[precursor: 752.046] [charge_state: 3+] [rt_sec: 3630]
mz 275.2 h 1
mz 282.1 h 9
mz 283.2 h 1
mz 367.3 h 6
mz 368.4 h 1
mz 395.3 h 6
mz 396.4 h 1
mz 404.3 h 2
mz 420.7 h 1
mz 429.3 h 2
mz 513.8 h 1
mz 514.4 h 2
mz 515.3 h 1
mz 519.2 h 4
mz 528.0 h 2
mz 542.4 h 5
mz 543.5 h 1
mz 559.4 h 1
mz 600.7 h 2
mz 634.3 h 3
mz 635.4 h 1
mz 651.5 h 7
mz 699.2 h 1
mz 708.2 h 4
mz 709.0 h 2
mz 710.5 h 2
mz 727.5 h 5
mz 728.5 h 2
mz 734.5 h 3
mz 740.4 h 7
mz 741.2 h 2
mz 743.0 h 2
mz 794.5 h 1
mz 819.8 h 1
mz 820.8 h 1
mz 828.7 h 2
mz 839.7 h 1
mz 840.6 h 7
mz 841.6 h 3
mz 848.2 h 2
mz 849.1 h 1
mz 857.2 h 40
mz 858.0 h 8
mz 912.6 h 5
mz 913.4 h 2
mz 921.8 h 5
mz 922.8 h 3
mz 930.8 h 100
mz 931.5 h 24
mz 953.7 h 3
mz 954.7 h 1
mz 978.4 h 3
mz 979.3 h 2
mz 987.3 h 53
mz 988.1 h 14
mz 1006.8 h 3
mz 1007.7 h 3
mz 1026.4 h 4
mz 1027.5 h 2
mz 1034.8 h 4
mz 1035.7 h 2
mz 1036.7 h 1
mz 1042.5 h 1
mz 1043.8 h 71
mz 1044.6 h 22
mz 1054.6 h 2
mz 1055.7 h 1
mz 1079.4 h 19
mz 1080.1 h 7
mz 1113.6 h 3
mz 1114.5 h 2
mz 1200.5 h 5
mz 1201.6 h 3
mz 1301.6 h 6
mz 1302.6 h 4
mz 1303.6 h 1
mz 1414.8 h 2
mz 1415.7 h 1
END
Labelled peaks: y4+ 519.2; y5+ +D 634.3; y7+ +YD 912.6; y8+ +N 1026.4; y9+ +S 1113.6; y10+ +S 1200.5; y11+ +T 1301.6; y11++ 651.5; y12++ +L 708.2; y14++ +QL 828.7; y15++ +G 857.2; y16++ +F 930.8; y17++ +I 987.3; y18++ +L 1043.8; y19++ +A 1079.4; b3+ +PAL 282.1; b4+ +I 395.3; b5+ +F 542.4; b7+ +GQ 727.5; b8+ +L 840.6; b9+ +L 953.7; a5+ 514.4; b4+ 13C 396.4; b5+ 13C 543.5; y5+ 13C 635.4; b7+ 13C 728.5; b8+ 13C 841.6; y7+ 13C 913.4; b9+ 13C 954.7; y8+ 13C 1027.5; y9+ 13C 1114.5; y10+ 13C 1201.6; y11+ 13C 1302.6
Possible sequences:
1) PALIFGQLLTSSNYDDDEKK (prob. 99%)
PTMs: none
Formula: C100H156N24O35
Calculated monoisotopic mass: 2253.1165 Da
Bonds covered: 15 of 19
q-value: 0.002
Observed mass: 2253.116 Da
Peptide ends: one end was not made by the enzyme
Order not shown by the fragments: Y14-D15, D17-K20

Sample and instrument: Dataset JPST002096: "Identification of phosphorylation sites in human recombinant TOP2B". Derived from Homo sapiens. Sample details: strain: HEK293 (protein source); material: recombinant deubiquitinated TOP2B protein, gel band; method: nano C18 LC-MS/MS, LTQ-Orbitrap Velos Pro, CID top-10. Digestion of the proteins employed trypsin. These are CID spectra. Fragment m/z values are accurate only to about 0.5.